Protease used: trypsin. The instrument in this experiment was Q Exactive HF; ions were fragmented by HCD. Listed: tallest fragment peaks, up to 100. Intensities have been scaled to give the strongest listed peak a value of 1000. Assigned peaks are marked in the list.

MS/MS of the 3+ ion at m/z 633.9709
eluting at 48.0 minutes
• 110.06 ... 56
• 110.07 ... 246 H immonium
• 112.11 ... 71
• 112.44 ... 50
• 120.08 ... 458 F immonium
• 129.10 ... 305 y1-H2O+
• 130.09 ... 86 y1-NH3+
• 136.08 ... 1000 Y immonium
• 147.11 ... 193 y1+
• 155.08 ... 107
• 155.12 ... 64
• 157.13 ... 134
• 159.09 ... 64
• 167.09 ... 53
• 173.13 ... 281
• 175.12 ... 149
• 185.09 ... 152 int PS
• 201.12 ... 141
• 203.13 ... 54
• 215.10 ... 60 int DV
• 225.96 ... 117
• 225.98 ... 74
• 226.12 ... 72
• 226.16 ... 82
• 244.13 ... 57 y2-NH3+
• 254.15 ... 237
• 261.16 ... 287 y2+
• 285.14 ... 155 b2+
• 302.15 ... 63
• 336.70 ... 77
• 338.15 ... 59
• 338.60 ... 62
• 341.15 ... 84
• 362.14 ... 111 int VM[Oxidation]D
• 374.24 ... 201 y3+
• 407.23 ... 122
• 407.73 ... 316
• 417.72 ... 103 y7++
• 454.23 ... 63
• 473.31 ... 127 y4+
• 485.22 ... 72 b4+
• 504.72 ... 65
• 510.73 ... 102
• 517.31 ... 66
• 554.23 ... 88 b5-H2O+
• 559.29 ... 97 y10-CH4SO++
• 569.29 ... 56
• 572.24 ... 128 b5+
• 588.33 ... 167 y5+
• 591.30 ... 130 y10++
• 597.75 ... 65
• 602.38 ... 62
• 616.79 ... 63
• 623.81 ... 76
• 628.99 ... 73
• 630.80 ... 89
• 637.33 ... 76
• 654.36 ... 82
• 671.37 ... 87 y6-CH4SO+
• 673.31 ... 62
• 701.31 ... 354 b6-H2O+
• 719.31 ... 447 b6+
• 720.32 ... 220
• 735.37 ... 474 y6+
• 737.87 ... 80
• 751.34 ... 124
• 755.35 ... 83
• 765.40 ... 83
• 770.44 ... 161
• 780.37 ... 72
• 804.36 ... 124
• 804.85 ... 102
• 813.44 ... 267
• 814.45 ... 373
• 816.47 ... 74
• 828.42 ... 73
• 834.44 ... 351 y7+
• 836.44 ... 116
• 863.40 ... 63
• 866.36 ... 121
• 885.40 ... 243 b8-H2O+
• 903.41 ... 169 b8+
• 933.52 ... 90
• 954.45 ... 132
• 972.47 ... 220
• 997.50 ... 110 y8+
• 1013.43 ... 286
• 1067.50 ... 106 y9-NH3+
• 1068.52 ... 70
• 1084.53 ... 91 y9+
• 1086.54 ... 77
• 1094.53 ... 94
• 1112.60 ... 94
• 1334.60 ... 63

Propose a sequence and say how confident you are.
- FHEASFPSYVM[Oxidation]DVINK [99%]

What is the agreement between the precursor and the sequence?
The error is +1.9 ppm, given a calculated m/z of 633.9697.

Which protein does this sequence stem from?
E3 ubiquitin-protein ligase SMURF2 (F2P81_014671, A0A6A4SMR9), residues 931 to 946; it is shared, with other genes numbering 2.